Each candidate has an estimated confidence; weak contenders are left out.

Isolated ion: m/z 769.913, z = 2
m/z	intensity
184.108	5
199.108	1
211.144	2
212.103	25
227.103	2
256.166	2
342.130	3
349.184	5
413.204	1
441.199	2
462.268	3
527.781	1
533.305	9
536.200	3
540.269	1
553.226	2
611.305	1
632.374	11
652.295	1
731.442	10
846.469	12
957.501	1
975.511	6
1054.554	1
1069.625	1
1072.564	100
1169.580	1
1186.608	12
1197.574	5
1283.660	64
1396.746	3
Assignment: AAIPNPEDVVAISSR
Confidence: secure
Theoretical neutral mass: 1537.8100 Da
Backbone bonds with an ion: 11 of 14
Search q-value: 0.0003
Peptide ends: one end was not made by the enzyme
Residues the ladder does not order: S13-R15
Matched peaks:
mz,ion
184.108,internal-PN-CO
199.108,internal-PE-CO
211.144,internal-IP
212.103,internal-PN
227.103,internal-PE
256.166,b3
342.130,internal-PED
349.184,y3
441.199,internal-PEDV
462.268,y4
527.781,y10-H2O 2+
533.305,y5
540.269,internal-PEDVV
553.226,internal-PNPED
611.305,internal-PEDVVA
632.374,y6
652.295,internal-PNPEDV
731.442,y7
846.469,y8
957.501,y9-H2O
975.511,y9
1054.554,y10-H2O
1072.564,y10
1169.580,y11-NH3
1186.608,y11
1283.660,y12
1396.746,y13

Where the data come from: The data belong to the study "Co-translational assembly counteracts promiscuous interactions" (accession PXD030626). The sample under study is from Saccharomyces cerevisiae. Proteolysis was carried out with trypsin. Spectra were acquired on Orbitrap Fusion Lumos. Fragment m/z values are singly charged equivalents where a charge could be assigned, and as recorded otherwise.